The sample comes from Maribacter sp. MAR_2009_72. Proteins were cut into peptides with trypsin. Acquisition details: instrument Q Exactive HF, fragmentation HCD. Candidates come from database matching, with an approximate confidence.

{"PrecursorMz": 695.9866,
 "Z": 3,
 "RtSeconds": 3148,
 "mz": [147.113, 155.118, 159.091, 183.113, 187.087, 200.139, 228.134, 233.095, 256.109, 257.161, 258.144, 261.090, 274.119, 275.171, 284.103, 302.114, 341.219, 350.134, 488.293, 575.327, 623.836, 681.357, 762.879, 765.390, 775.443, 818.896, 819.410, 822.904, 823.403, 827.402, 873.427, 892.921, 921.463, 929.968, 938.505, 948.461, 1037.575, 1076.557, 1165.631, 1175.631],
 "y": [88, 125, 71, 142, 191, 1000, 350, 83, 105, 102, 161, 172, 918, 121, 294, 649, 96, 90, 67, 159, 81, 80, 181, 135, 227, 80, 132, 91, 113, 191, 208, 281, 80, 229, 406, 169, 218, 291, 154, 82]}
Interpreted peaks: 147.113 = y1 +K, 275.171 = y2 +Q, 948.461 = y8, 1076.557 = y9 +K, 1175.631 = y10 +V, 623.836 = y11^2 +A, 762.879 = y13^2 +YD, 827.402 = y14^2 +E, 892.921 = y15^2 +M, 302.114 = b2 +DW, 257.161 = y2-H2O, 258.144 = y2-NH3, 818.896 = y14-NH3^2, 284.103 = b2-H2O, 274.119 = a2, 233.095 = int. ME-CO, 261.090 = int. ME, 350.134 = int. YDA, 159.091 = imm W
Leading candidate: DWMEYDAVKENETSIQK
Certainty: almost certain
Molecular formula: C90H136N22O33S
Calculated monoisotopic mass: 2084.9361 Da
Matched intensity: 49%
Backbone bonds with an ion: 9 of 16
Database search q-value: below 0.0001
Neutral mass: 2084.938 Da
Stretches of unproven order: D1-W2, Y5-D6, E10-I15
Looks chimeric with: NILTDSGGYQVYSLSANRK (3+), giving 228.134 = b2, 341.219 = b3, 488.293 = y4, 575.327 = y5, 775.443 = y7, 938.505 = y8, 1037.575 = y9, 1165.631 = y10